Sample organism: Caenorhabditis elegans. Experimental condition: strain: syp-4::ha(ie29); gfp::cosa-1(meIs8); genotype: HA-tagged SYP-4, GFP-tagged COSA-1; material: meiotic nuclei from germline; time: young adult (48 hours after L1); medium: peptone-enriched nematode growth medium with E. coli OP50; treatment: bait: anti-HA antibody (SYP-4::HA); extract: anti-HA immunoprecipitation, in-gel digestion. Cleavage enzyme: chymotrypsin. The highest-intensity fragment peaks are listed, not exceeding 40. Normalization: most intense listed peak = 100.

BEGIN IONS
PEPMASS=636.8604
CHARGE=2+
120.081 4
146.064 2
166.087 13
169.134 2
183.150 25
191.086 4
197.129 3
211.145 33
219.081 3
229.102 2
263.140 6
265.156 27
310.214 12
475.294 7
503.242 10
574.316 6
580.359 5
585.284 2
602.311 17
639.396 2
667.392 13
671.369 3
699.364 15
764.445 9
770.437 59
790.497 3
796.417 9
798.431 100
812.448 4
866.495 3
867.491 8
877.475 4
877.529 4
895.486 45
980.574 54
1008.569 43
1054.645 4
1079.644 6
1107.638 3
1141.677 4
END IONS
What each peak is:
y1: 166.087
y2: 265.156
y4: 475.294
y10: 1054.645
y11: 1141.677
b2: 219.081
b5: 503.242
b6: 602.311
b7: 699.364
b8: 798.431
b9: 895.486
b10: 1008.569
b11: 1107.638
b6-17: 585.284
b9-18: 877.475
a2: 191.086
a6: 574.316
a7: 671.369
a8: 770.437
a9: 867.491
a10: 980.574
a11: 1079.644
int(VP-28): 169.134
int(PI-28): 183.150
int(VP): 197.129
int(PI): 211.145
int(VPI): 310.214
immonium F: 120.081
Top hit: MSAGRVPVPIVF, probability 99%
Monoisotopic mass: 1271.7060 Da; Error: +0.2 ppm; Intensity explained: 89%; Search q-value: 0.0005; Source protein: Pyruvate dehydrogenase E1 component subunit beta, mitochondrial (pdhb-1, O44451); Location: 125-136; Species: Caenorhabditis elegans; Measured neutral mass: 1271.706 Da; Residues the ladder does not order: A3-R5